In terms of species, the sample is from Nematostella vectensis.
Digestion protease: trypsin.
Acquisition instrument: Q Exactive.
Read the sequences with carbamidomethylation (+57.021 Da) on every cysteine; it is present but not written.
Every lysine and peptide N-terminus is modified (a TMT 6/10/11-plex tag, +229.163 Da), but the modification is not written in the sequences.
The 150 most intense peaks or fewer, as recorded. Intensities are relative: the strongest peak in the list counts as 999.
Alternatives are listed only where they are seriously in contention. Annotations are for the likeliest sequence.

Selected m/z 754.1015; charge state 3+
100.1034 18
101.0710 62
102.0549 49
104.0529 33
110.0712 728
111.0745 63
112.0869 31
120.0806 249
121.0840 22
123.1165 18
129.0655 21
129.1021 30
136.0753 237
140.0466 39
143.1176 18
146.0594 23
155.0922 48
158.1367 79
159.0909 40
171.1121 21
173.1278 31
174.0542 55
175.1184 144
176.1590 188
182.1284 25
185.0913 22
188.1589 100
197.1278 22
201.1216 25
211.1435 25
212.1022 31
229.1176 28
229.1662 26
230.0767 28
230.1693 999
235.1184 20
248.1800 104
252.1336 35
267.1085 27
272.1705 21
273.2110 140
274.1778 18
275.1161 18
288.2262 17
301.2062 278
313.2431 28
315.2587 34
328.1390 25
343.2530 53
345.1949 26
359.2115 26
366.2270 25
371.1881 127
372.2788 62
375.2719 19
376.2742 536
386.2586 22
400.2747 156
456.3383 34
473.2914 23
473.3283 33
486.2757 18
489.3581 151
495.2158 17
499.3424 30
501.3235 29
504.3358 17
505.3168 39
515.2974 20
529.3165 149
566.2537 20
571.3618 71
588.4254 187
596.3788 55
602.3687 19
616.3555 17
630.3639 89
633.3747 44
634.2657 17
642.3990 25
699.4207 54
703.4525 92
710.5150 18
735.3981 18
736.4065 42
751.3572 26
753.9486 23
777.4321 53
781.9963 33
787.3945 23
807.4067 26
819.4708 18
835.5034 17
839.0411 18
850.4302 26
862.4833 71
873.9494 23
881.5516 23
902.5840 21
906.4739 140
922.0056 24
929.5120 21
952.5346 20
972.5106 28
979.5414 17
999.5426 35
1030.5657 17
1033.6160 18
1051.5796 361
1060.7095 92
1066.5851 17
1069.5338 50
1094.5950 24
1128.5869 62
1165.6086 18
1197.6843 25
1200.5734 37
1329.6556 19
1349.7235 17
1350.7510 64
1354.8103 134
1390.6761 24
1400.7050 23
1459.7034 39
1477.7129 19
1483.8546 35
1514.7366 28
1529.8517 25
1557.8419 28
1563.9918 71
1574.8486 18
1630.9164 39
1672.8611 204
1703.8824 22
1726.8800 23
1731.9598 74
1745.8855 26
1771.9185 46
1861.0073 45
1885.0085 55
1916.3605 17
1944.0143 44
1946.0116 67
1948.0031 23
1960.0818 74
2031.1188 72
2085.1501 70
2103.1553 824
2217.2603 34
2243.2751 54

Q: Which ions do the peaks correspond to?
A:
y1: 376.2742
y2: 489.3581
y3: 588.4254
y4: 703.4525
y5: 1060.7095
y6^2: 596.3788
y7: 1354.8103
y8: 1483.8546
y9: 1630.9164
y10: 1731.9598
y11: 1861.0073
y12: 1960.0818
b1: 301.2062
b2: 400.2747
b3: 529.3165
b4: 630.3639
b5: 777.4321
b6: 906.4739
b7: 1069.5338
b8: 1200.5734
b9: 1557.8419
b10: 1672.8611
b11: 1771.9185
b12: 1885.0085
y11-18^2: 922.0056
a1: 273.2110
a2: 372.2788
a3: 501.3235
a4: 602.3687
imm. E: 102.0549
imm. M: 104.0529
imm. F: 120.0806
imm. Y: 136.0753
whole tag: 230.1693
imm. F+i: 121.0840

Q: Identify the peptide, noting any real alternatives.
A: AVETFEYMKDVIK 0.99

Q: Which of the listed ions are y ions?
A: y1, y2, y3, y4, y5, y6, y7, y8, y9, y10, y11 and y12.

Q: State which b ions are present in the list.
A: b1, b2, b3, b4, b5, b6, b7, b8, b9, b10, b11 and b12.